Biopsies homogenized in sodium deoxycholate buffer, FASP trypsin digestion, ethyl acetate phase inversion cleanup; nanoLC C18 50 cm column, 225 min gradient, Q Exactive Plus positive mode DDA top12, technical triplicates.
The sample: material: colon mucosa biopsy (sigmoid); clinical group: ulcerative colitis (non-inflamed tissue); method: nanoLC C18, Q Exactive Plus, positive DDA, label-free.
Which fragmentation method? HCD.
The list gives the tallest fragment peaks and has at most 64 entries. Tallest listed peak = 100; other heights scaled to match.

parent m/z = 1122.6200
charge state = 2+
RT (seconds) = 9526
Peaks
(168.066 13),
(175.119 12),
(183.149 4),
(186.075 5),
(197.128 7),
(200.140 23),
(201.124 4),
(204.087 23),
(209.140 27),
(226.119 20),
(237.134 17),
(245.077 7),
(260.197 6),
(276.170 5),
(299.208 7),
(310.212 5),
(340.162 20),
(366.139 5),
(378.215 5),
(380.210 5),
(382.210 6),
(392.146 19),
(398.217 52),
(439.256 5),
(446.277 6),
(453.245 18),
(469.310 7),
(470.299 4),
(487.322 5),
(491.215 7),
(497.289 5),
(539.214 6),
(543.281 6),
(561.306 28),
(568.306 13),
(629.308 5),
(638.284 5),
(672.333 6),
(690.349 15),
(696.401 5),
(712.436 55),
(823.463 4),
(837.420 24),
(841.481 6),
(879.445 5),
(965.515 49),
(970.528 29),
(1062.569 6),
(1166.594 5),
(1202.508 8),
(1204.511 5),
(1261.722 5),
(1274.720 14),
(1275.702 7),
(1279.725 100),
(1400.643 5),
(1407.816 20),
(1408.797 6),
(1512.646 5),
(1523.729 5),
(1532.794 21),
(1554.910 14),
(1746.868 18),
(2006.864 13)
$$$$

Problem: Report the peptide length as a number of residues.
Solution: It contains 19 residues.

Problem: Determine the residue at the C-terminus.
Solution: Lysine (K)

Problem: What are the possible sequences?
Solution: AKVFDEFKPLVEEPQNLIK (99%)

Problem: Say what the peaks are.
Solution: 200.140 b2, 226.119 internal PQ, 245.077 internal DE, 260.197 y2, 276.170 internal FK, 299.208 b3, 310.212 internal PLV, 340.162 internal PQN, 392.146 internal FDE, 439.256 internal PLVE, 446.277 b4, 453.245 internal PQNL, 470.299 y4-NH3, 487.322 y4, 491.215 internal VFDE, 539.214 internal FDEF, 561.306 b5, 672.333 b6-H2O, 690.349 b6, 712.436 y6, 823.463 y7-H2O, 837.420 b7, 841.481 y7, 879.445 b15 2+, 965.515 b8, 970.528 y8, 1062.569 b9, 1261.722 y11-H2O, 1274.720 b11, 1279.725 y11, 1407.816 y12, 1532.794 b13, 1554.910 y13